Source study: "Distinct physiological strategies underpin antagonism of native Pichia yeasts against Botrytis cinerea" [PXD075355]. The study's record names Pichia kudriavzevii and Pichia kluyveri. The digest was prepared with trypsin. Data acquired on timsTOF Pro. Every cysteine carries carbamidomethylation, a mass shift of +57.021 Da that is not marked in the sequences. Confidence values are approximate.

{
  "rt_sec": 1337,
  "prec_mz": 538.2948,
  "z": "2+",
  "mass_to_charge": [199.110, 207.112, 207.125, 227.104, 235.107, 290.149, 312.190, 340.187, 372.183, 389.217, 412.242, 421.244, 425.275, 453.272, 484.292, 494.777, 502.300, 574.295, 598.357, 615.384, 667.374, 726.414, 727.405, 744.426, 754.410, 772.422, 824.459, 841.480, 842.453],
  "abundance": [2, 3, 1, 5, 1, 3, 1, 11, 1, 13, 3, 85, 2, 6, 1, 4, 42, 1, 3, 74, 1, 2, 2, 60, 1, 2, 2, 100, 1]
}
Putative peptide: SFPEILVDR
Estimated probability: 99%
Other possibilities: none close
Modifications: none
Molecular formula: C49H78N12O15
Calculated mass: 1074.5710 Da
Mass error: +3.8 ppm
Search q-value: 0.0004
Order not fixed by the main ion series: D8-R9
Explained peaks:
| m/z | ion |
|---|---|
| 841.480 | y7 |
| 421.244 | y7²⁺ |
| 615.384 | y5 |
| 744.426 | y6 |
| 502.300 | y4 |
| 389.217 | y3 |
| 340.187 | int PEI |
| 453.272 | int PEIL |
| 227.104 | int PE |
| 494.777 | y8²⁺ |
| 207.112 | a2 |
| 290.149 | y2 |
| 598.357 | y5-NH3 |
| 412.242 | y7-H2O²⁺ |
| 727.405 | y6-NH3 |
| 824.459 | y7-NH3 |
| 726.414 | y6-H2O |
| 199.110 | int PE-CO |
| 235.107 | b2 |
| 372.183 | y3-NH3 |
| 484.292 | y4-H2O |
| 574.295 | b5 |